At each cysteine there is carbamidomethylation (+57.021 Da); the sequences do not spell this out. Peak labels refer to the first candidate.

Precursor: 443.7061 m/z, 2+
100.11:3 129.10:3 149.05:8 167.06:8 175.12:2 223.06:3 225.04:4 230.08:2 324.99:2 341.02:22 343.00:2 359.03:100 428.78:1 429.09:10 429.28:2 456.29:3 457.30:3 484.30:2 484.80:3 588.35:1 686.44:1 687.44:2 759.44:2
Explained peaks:
175.12 → y1
Candidate sequences:
1) SDAAGYFR - very weak, 30%
Measured neutral mass: 885.398 Da

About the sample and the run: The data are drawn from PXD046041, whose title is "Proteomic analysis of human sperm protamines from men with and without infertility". The sample was sourced from Homo sapiens. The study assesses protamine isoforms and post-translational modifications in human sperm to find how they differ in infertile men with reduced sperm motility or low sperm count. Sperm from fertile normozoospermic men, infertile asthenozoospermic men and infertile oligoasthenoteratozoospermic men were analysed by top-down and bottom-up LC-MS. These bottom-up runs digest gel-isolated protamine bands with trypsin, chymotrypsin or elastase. Recorded for this sample: material: sperm; extract: acid-extracted protamines, gel bands of protamine 1 and 2. The protease used was trypsin. The instrument used was Orbitrap Fusion Lumos.